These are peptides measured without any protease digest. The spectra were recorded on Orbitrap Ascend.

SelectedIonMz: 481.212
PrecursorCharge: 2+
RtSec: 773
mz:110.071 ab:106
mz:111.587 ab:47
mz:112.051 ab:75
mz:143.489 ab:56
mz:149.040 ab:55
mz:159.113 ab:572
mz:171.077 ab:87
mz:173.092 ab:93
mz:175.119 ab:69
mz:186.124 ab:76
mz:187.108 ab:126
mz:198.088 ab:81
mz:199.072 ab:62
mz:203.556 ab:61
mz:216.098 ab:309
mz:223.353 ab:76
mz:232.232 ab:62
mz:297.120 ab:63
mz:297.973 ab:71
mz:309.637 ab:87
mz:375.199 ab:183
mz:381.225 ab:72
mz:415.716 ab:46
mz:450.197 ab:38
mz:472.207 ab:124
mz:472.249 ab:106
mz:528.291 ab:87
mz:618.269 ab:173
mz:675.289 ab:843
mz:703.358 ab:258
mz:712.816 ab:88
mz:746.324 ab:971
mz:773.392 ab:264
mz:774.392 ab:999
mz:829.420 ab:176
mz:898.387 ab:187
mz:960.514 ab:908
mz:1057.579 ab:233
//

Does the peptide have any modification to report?
Nope.

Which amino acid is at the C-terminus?
Residue: arginine (R).

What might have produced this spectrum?
NTAGPNCER
Conf.: almost certain, 98%
Next best: none in contention

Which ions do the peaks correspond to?
- 175.119: y1
- 618.269: y5
- 309.637: y5 2+
- 675.289: y6
- 746.324: y7
- 216.098: b2
- 198.088: b2-H2O
- 199.072: b2-NH3
- 472.207: p-H2O 2+

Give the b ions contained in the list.
b2.

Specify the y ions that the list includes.
y1, y5, y6 and y7.